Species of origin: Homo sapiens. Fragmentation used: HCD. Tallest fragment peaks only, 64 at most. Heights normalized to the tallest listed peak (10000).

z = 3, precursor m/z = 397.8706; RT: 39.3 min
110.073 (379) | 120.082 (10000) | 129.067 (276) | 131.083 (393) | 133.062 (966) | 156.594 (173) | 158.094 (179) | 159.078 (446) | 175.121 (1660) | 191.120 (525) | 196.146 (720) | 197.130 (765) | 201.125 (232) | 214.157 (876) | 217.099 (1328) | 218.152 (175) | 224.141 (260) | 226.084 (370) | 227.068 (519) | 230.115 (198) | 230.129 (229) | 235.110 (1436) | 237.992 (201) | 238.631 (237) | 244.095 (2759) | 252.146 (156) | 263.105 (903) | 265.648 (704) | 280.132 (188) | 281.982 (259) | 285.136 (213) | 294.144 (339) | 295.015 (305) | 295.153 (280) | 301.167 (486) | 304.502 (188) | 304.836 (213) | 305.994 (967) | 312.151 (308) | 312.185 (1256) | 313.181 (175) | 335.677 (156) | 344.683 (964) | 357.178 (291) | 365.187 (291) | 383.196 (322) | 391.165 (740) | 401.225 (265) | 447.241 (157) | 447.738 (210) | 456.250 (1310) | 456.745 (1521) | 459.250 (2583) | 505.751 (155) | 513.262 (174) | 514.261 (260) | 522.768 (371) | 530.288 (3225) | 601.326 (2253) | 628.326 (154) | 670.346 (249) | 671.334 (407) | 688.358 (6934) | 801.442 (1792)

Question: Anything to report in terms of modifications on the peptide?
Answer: The answer is no.

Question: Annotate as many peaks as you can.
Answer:
ion	m/z
y1+ +R	175.121
y2++ +H	156.594
y3+ +F	459.250
y3++	230.129
y4+ +A	530.288
y4++	265.648
y5+ +A	601.326
y5++	301.167
y6+ +S	688.358
y6++	344.683
y7+ +I	801.442
y7++	401.225
y9++ +DQ	522.768
b2+ +FD	263.105
b3+ +Q	391.165
y1-NH3+	158.094
y2-NH3+	295.153
y4-NH3+	513.262
y6-H2O+	670.346
y6-NH3+	671.334
y6-H2O++	335.677
y8-H2O++	456.250
y8-NH3++	456.745
y9-NH3++	514.261
a2+	235.110
int SA-CO	131.083
int SA	159.078
int IS	201.125
int SAA	230.115
int DQ	244.095
int FH	285.136
int DQI	357.178
immonium H	110.073
immonium F	120.082

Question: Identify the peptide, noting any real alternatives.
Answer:
1. FDQISAAFHR - almost certain, 99%

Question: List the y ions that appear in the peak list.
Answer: y1, y2, y3, y4, y5, y6, y7 and y9.